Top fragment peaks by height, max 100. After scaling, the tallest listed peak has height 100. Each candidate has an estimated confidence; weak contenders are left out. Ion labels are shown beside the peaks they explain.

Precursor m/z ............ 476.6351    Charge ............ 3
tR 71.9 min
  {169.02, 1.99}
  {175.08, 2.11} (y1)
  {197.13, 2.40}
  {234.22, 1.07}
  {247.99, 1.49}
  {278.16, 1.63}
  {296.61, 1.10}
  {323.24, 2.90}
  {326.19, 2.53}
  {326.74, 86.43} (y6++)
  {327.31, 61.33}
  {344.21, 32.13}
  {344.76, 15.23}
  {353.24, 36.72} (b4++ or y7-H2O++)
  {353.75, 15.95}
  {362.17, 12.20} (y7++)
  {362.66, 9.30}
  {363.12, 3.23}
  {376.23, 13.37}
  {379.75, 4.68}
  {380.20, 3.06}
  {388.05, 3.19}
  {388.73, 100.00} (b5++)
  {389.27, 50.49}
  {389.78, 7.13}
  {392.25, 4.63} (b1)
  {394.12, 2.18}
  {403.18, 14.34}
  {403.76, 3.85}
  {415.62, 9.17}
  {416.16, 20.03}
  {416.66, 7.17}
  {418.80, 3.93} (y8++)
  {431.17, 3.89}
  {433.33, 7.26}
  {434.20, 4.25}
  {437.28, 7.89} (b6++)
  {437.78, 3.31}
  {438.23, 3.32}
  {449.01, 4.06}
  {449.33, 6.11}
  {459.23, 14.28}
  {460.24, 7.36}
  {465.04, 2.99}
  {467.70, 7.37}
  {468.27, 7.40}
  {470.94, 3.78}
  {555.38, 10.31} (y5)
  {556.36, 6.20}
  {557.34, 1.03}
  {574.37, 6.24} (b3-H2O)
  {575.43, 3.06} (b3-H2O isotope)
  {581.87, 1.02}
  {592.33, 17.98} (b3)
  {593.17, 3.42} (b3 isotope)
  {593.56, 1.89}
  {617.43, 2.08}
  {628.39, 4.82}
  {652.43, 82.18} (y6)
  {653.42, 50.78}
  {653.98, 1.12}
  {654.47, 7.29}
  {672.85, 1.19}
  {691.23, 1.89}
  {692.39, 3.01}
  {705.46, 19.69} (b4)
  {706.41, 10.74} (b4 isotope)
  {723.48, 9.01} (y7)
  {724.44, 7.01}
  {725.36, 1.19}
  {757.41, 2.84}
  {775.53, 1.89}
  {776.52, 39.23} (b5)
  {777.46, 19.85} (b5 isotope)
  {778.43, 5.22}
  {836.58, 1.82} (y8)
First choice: (tmtpro)-SVTIAPPVIAR, confident
Mods: a TMTpro tag on the N-terminus
Molecular formula: C59[13C]7H115N15[15N]2O17
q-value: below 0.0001
From protein: Mannosylglycerate hydrolase MGH1-like glycoside hydrolase domain-containing protein (KY5_0712, A0A291Q1W1)
Protein positions: 109-119
Protein's organism: Streptomyces formicae
Neutral mass: 1426.883 Da

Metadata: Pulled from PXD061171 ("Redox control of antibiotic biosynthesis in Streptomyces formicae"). The material is from Streptomyces formicae. Sample conditions: material: whole-cell biomass; medium: SFM agar; time: 5 days growth. Peptides were produced with trypsin as the protease. The instrument was Orbitrap Eclipse, and the fragmentation method was CID. Fragments were measured at unit resolution, so match them within 0.5 m/z.